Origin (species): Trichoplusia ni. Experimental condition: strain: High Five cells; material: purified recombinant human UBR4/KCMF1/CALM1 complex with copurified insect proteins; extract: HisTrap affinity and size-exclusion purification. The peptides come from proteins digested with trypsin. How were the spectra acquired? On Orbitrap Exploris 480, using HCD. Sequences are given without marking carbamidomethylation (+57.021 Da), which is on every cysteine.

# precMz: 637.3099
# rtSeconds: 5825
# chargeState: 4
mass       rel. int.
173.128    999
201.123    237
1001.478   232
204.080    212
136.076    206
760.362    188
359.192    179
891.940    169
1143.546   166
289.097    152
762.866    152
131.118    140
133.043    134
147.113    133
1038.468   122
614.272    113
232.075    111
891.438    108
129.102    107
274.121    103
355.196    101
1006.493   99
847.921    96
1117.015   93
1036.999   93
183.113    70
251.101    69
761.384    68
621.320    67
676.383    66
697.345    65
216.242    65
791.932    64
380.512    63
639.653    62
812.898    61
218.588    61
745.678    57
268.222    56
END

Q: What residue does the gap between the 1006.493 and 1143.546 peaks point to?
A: Observed 137.053, residue mass 137.059, matched to histidine (H).

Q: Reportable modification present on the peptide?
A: No, none.

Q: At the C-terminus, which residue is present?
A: K (lysine).

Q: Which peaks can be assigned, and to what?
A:
ion	m/z
y1 +K	147.113
y9	1006.493
y10 +H	1143.546
y12^2 +HI	697.345
y13^2 +M	762.866
y15^2 +AV	847.921
y16^2 +S	891.438
y18^2 +GY	1001.478
y19^2 +A	1036.999
y20^2 +C	1117.015
b2 +SI	201.123
y1-H2O	129.102
b2-H2O	183.113
a2	173.128
int(CA-CO)	204.080
int(CA)	232.075
int(YS)	251.101
int(IC)	274.121
int(CAG)	289.097
imm C(cam)	133.043
imm Y	136.076
y16^2 13C	891.940

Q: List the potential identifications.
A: SIICAGYSAVMHIHCAAEEVTVK
Est. probability: 99%

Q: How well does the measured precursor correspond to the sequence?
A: We calculate m/z 637.3105, so the error is -0.9 ppm.

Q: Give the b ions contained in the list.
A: b2.